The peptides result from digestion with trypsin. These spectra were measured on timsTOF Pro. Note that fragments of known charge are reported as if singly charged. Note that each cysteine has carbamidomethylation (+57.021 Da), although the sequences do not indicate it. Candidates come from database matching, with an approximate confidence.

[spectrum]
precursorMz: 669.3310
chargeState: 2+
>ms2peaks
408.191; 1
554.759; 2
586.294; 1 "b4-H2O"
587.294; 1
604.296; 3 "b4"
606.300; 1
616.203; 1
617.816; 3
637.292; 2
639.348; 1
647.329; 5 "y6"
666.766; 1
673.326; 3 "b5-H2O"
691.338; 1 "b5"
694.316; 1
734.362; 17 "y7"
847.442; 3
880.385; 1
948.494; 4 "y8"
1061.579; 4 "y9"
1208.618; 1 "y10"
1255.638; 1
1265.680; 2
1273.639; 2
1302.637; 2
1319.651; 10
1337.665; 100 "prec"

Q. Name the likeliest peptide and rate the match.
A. EM[+15.9949]IK[+86.0368]SGMNVAR (highly likely, 90%)

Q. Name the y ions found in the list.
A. y6, y7, y8, y9 and y10.

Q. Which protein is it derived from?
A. Pyruvate kinase PKM (Pkm, P52480), residues 63 to 73.

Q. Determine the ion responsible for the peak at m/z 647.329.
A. The ion at m/z 647.329 is y6, corresponding to the last 6 residues (GMNVAR), charge 1+.